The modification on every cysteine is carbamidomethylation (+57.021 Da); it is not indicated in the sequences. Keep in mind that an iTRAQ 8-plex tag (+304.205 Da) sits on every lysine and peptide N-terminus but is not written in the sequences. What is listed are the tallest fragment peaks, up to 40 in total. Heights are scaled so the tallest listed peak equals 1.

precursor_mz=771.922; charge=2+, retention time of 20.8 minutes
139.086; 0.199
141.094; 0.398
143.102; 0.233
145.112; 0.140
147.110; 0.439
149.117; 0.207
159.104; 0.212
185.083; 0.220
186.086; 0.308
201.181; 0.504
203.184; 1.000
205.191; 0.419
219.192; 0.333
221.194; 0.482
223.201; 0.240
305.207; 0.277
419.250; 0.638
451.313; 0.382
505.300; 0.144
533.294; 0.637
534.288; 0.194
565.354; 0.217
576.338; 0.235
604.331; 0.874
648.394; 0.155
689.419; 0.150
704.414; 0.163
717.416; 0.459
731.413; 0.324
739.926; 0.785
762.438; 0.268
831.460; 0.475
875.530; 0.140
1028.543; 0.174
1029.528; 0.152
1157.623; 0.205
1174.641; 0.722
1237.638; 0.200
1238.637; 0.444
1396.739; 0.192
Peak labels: 451.31 [y1 +K]; 565.35 [y2 +N]; 419.25 [b1 +N]; 533.29 [b2 +N]; 604.33 [b3 +A]; 717.42 [b4 +I]; 831.46 [b5 +N]; 648.39 [y3-CH4SO]; 762.44 [y4-CH4SO]; 505.30 [a2]; 576.34 [a3]; 689.42 [a4]; 739.93 [parent-CH4SO²⁺]
Assignment: NNAINM[Oxidation]NK
Assignment confidence: 50%
Not ruled out: NNALNM[Oxidation]NK (50%)
The sequence fits with Ile and with Leu.

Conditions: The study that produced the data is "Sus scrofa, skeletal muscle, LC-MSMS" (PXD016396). organism=Sus scrofa domesticus. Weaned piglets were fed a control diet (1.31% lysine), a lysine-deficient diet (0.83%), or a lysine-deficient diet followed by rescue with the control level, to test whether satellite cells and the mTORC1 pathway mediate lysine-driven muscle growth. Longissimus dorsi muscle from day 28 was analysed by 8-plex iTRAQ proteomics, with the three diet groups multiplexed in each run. Experimental condition: run type: fraction series; strain: Duroc x Landrace x Large White crossbred; material: longissimus dorsi skeletal muscle; multiplexed diets: control (1.31% lysine), lysine deficiency (0.83% lysine), lysine rescue, pooled reference; fraction: 12. The enzyme used for digestion was trypsin. Instrument used: Orbitrap Fusion. Fragmentation used: HCD.